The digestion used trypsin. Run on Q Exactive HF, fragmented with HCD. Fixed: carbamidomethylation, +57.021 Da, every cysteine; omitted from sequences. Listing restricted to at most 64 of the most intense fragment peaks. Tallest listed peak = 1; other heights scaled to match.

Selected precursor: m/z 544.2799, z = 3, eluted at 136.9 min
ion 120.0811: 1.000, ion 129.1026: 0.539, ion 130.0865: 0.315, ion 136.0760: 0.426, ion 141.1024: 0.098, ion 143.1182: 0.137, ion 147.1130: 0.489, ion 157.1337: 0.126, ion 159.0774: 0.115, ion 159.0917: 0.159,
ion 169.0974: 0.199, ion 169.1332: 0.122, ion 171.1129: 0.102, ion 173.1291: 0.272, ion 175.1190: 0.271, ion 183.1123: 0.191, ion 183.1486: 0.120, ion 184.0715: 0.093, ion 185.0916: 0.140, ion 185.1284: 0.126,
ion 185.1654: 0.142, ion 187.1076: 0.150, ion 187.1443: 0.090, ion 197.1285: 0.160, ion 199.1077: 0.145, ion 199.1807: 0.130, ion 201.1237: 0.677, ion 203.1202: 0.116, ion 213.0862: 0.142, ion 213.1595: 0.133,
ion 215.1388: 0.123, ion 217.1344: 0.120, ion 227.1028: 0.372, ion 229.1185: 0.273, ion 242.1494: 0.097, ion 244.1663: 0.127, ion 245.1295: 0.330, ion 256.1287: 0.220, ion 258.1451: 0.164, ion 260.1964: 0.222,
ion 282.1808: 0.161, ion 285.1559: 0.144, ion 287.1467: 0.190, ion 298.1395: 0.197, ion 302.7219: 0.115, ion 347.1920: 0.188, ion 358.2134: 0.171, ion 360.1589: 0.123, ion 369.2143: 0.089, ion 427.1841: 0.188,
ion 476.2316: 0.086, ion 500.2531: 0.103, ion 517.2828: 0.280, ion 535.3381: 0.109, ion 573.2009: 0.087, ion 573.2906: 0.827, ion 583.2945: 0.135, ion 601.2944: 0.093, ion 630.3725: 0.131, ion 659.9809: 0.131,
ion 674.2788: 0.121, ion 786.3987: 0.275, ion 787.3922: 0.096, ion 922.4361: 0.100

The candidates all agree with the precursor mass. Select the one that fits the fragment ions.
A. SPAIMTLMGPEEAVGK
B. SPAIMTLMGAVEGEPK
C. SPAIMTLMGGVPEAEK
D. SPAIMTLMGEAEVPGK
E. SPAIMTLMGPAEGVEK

The answer is SPAIMTLMGGVPEAEK, option C.

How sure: 99%
What each peak is: 573.2906 is y5; 129.1026 is y1-H2O; 147.1130 is y1; 130.0865 is y1-NH3; 786.3987 is y8; 256.1287 is b3; 298.1395 is int(PEA); 287.1467 is y5++; 347.1920 is y3; 427.1841 is int(PEAE); 258.1451 is y2-H2O; 282.1808 is int(PAI); 185.0916 is b2; 583.2945 is b6-H2O; 500.2531 is b5; 601.2944 is b6; 369.2143 is b4; 476.2316 is y4